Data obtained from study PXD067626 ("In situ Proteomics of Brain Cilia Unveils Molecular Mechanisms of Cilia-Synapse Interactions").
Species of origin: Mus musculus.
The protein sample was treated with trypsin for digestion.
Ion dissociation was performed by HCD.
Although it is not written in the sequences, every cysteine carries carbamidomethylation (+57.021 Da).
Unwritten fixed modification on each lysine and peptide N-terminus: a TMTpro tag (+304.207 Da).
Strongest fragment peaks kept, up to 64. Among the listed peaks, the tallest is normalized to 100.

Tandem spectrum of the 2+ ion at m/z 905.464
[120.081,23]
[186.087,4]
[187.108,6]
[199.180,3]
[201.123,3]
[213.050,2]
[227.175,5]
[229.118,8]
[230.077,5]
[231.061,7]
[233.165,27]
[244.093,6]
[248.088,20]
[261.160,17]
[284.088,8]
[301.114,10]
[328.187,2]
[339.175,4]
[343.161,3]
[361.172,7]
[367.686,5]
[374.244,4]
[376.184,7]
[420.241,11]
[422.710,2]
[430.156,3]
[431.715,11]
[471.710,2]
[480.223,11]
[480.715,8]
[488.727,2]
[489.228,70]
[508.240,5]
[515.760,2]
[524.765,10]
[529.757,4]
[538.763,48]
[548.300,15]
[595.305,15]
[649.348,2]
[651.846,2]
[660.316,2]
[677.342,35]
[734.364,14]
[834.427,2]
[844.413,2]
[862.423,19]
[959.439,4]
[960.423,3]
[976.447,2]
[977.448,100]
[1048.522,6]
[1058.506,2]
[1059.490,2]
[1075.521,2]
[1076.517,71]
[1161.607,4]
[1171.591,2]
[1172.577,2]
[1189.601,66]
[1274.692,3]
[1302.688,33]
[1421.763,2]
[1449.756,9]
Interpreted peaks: 120.081 = immonium F | 186.087 = int. GQ | 199.180 = int. LL-CO | 201.123 = int. ID-CO | 227.175 = int. LL | 229.118 = int. ID | 230.077 = y2-H2O | 231.061 = y2-NH3 | 233.165 = int. LF-CO | 244.093 = int. QD | 248.088 = y2 | 261.160 = int. LF | 301.114 = int. GQD | 328.187 = int. DVL | 343.161 = y3-H2O | 361.172 = y3 | 374.244 = int. LLF | 376.184 = int. FID | 420.241 = b1 | 430.156 = int. EGQD | 508.240 = y4 | 548.300 = b2 | 649.348 = a3 | 660.316 = b3-NH3 | 677.342 = b3 | 734.364 = b4 | 834.427 = a5 | 844.413 = b5-H2O | 862.423 = b5 | 959.439 = b6-H2O | 960.423 = b6-NH3 | 977.448 = b6 | 1048.522 = a7 | 1058.506 = b7-H2O | 1059.490 = b7-NH3 | 1076.517 = b7 | 1161.607 = a8 | 1171.591 = b8-H2O | 1172.577 = b8-NH3 | 1189.601 = b8 | 1274.692 = a9 | 1302.688 = b9 | 1421.763 = a10 | 1449.756 = b10
Suggested sequence: DQEGQDVLLFIDN [secure]
Mods: only the fixed ones
Elemental formula: C73[13C]7H125N17[15N]2O28
Calculated monoisotopic mass: 1808.9117 Da
Bonds covered: 11 of 12
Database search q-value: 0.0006
Source protein: ATP synthase F(1) complex catalytic subunit beta, mitochondrial (Atp5f1b, P56480)
Protein positions: 295-307
Organism: Mus musculus
Peptide ends: one end was not made by the enzyme